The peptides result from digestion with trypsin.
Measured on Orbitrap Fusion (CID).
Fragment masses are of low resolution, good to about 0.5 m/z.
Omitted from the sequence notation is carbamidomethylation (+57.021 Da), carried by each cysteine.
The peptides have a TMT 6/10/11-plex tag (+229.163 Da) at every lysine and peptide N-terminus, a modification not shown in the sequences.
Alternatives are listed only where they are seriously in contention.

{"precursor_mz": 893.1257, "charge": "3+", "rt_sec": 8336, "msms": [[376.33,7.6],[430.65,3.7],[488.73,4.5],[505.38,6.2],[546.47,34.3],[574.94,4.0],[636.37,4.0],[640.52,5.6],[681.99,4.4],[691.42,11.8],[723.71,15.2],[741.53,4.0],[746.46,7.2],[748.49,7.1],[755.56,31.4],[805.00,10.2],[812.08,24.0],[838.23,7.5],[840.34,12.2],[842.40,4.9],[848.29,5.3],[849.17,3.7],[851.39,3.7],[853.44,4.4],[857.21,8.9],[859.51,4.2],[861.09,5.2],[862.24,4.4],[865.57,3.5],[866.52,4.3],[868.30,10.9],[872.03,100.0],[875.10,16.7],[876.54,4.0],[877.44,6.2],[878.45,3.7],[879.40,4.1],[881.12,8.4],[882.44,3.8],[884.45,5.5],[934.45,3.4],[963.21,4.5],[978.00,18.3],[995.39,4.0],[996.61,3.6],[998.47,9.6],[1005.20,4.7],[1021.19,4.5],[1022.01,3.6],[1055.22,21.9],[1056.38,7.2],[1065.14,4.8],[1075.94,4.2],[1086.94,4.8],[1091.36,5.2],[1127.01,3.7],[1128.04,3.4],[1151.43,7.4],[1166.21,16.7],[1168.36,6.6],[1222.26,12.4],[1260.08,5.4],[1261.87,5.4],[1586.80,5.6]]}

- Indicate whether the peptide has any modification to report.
  No reportable modification.

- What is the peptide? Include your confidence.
  KEFLDGMTELGCDSMEK [99%]

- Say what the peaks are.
  376.33 = y1+; 505.38 = y2+; 636.37 = y3+; 998.47 = y6+; 1055.22 = y7+; 1586.80 = y12+; 851.39 = y13++; 546.47 = b5++; 574.94 = b6++; 755.56 = b9++; 812.08 = b10++; 840.34 = b11++; 978.00 = b13++; 1056.38 = y7+ M+1

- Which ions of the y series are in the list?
  y1, y2, y3, y6, y7, y12 and y13.